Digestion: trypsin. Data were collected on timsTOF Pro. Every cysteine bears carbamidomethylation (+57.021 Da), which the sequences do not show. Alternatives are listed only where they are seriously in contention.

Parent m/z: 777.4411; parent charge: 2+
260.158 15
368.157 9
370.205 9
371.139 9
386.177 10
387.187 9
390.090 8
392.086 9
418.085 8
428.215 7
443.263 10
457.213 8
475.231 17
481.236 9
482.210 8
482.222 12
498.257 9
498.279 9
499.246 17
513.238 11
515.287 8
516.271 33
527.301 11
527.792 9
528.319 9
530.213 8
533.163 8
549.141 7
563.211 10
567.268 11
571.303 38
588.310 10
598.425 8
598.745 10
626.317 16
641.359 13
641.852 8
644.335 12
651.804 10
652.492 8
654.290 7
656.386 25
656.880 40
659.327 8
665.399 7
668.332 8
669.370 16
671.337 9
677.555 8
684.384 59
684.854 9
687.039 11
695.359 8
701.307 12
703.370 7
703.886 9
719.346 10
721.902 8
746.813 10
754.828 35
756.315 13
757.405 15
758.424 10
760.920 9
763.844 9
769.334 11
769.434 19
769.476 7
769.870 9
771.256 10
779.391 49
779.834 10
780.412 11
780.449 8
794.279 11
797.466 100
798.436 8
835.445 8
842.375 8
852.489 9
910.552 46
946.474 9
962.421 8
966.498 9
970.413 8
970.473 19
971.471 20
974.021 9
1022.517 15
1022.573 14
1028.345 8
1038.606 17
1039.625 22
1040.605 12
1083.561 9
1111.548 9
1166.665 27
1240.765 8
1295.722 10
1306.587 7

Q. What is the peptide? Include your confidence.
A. LKAEELLLQQQQL [almost certain]

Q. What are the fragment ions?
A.
| m/z | ion |
|---|---|
| 260.158 | y2 |
| 370.205 | y3-H2O |
| 499.246 | y4-NH3 |
| 513.238 | internal QQQQ |
| 516.271 | y4 |
| 571.303 | b5 |
| 644.335 | y5 |
| 656.386 | a6 |
| 684.384 | b6 |
| 757.405 | y6 |
| 769.476 | a7 |
| 797.466 | b7 |
| 910.552 | b8 |
| 1038.606 | b9 |
| 1166.665 | b10 |

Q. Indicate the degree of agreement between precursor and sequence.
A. With a calculated m/z of 777.4485, the error comes to -9.5 ppm.